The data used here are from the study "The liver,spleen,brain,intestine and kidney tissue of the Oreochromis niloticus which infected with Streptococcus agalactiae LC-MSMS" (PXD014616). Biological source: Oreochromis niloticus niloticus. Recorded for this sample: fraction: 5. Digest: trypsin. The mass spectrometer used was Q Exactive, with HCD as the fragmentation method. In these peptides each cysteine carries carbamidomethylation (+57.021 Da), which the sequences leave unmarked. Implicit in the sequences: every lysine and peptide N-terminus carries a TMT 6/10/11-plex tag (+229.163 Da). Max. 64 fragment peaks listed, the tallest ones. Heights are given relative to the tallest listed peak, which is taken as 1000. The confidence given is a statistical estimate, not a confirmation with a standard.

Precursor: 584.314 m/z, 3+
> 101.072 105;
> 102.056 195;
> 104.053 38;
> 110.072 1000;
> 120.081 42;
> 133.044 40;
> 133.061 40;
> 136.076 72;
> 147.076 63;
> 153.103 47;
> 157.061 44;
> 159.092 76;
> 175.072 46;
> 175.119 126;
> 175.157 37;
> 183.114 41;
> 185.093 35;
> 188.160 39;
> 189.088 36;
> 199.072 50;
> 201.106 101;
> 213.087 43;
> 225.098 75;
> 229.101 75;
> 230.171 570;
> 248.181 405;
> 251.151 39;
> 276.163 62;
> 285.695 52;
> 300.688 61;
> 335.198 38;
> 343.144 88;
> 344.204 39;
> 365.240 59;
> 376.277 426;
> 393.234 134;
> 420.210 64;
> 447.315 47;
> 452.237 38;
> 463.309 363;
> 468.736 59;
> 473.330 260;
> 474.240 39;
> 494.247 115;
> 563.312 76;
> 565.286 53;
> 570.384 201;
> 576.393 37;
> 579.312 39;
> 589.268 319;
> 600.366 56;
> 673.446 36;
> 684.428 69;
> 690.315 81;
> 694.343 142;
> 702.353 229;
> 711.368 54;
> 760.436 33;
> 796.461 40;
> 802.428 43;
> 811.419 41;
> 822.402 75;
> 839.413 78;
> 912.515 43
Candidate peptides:
  EDDIHPMNPPK (confidence 0.99)
Modifications: only the fixed ones
Chemical formula: C71[13C]8H125N17[15N]2O23S
Calculated mass: 1749.9126 Da
Matched intensity: 56%
Bond coverage: 9 of 10
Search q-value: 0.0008
From protein: Myosin heavy chain, fast skeletal muscle (LOC100707599, A0A669CQ86)
Residues: 74-84
Organism: Oreochromis niloticus
Measured neutral mass: 1749.920 Da
Order not fixed by the main ion series: E1-D2
Identified fragments: 102.056 is immonium E; 104.053 is immonium M; 110.072 is immonium H; 201.106 is int(PM-CO); 229.101 is int(PM); 230.171 is intact tag; 251.151 is int(IH); 285.695 is y3(2+); 343.144 is int(PMN); 376.277 is y1; 420.210 is b5(2+); 468.736 is b6(2+); 473.330 is y2; 474.240 is b2; 570.384 is y3; 589.268 is b3; 684.428 is y4; 702.353 is b4; 811.419 is a5; 839.413 is b5; 912.515 is y6